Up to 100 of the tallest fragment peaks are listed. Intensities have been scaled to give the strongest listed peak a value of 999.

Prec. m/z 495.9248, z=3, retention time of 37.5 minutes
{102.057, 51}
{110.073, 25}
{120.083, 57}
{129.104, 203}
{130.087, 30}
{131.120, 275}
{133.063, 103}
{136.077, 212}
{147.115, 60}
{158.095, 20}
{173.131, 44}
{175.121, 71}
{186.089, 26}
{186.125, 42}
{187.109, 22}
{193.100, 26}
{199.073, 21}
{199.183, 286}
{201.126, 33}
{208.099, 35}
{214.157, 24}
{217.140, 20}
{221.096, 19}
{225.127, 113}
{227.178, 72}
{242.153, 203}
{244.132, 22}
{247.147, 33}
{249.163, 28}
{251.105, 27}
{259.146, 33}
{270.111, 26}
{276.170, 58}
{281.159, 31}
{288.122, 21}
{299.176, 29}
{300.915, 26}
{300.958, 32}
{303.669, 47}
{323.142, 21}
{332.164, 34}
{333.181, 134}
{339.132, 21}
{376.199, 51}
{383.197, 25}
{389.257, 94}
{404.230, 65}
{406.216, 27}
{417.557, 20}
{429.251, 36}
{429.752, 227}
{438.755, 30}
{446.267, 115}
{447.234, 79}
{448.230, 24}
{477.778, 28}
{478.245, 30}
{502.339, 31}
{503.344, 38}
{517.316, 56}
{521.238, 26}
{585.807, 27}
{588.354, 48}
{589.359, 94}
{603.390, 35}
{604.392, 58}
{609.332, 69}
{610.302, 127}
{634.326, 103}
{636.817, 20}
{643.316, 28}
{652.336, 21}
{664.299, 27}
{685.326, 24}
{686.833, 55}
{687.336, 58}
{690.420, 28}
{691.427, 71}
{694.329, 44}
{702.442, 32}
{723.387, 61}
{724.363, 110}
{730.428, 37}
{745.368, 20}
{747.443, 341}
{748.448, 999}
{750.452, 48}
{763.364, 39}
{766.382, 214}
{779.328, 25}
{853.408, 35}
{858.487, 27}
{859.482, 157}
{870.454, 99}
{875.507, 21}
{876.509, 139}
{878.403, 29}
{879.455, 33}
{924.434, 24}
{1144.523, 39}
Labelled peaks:
* 120.08 = F immonium
* 136.08 = Y immonium
* 158.10 = y(1)-NH3
* 173.13 = a(2)
* 175.12 = y(1)
* 201.13 = b(2)
* 376.20 = y(3)
* 447.23 = y(4)
* 585.81 = y(10)++
* 610.30 = y(5)
* 643.32 = y(11)++
* 686.83 = y(12)++
* 687.34 = y(12)++ iso1
* 723.39 = y(6)
* 745.37 = b(7)-H2O
* 763.36 = b(7)
* 870.45 = y(7)
Assignment: LSDDGKFIYASNR
Probability correct: 90%
Next best: n/a
Modified residues: none | Theoretical neutral mass: 1484.7260 Da | Mass error: +17.9 ppm | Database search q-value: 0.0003 | Organism: Leuconostoc gelidum
Probable co-eluting peptide: IQGSTILTR (2+, m/z 494.80): b(2) 242.15, y(2) 276.17, b(3) 299.18, y(3) 389.26, y(4) 502.34, y(5) 603.39, y(6) 690.42, y(7) 747.44, y(8) 875.51

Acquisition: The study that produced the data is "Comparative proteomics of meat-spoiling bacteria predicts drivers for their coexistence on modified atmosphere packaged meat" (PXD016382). The protein sample was treated with trypsin for digestion. The fragmentation method was HCD, and the measurements were made on Q Exactive HF-X.